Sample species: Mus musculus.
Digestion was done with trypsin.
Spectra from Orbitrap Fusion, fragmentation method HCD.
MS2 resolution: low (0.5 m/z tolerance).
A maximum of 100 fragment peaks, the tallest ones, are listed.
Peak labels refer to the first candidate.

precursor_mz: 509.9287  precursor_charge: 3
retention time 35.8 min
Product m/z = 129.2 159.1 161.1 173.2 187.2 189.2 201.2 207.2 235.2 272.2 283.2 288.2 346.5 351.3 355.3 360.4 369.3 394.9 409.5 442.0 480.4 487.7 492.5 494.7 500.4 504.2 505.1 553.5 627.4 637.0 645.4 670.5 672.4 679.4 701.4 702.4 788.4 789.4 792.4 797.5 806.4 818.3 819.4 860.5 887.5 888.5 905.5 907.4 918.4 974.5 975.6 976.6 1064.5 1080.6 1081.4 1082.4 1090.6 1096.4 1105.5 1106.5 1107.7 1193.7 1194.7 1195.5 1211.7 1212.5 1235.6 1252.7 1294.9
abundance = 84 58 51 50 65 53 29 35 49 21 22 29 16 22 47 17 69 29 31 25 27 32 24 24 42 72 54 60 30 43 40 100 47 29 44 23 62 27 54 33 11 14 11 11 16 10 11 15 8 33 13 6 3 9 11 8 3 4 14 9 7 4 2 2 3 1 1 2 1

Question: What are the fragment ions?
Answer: y1-H2O 129.2 | a2 161.1 | b2 189.2 | y6++ 351.3 | y10+++ 369.3 | y7++ 394.9 | y9++ 487.7 | precursor-H2O+++ 504.2 | y10++ 553.5 | y12++ 670.5 | y6 701.4 | y6 isotope 702.4 | y7 788.4 | y7 isotope 789.4 | y8 887.5 | y8 isotope 888.5 | y9 974.5 | y9 isotope 975.6 | y10 1105.5 | y10 isotope 1106.5 | y11 1252.7

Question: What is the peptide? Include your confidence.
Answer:
1. STSFMSVSPSKEIK	99%

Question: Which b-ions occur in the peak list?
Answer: b2.